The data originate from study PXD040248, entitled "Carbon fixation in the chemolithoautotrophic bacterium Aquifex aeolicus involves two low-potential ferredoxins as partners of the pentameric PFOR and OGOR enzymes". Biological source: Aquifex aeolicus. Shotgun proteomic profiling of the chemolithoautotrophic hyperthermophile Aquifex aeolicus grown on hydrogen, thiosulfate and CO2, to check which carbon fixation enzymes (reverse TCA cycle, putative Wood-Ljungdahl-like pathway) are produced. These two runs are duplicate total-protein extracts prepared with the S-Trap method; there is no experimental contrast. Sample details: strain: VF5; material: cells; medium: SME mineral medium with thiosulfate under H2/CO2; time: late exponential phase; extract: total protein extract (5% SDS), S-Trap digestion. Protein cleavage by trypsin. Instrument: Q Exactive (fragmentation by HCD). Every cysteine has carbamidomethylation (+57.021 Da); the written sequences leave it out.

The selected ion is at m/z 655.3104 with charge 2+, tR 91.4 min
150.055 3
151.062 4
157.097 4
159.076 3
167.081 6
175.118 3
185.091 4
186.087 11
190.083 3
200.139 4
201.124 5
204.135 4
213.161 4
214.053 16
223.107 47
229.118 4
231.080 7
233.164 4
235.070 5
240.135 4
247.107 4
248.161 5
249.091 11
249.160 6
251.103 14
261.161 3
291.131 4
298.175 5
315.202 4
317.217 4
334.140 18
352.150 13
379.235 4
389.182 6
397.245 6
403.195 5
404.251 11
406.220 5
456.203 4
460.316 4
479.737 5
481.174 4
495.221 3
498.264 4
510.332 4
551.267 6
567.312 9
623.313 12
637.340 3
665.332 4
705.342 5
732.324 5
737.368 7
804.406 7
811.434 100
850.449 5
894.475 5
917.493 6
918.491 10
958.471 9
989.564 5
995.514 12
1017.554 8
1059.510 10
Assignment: SYTM(ox)PFYSGIK
ID confidence: 50%
Could also be: SYTM(ox)PFYSGLK (prob. 50%)
Mass alone cannot separate the I and L versions.
Fragment ions under the best match: 223.107 = a2+, 231.080 = int TM(ox)-H2O, 249.091 = int TM(ox), 251.103 = b2+, 317.217 = y3+, 334.140 = b3-H2O+, 352.150 = b3+, 404.251 = y4+, 406.220 = y7++, 479.737 = y8++, 481.174 = b4-H2O+, 495.221 = int PFYS, 567.312 = y5+, 623.313 = prec-CH4SO++, 665.332 = int PFYSGI, 811.434 = y7+, 894.475 = y8-CH4SO+, 958.471 = y8+, 995.514 = y9-CH4SO+, 1059.510 = y9+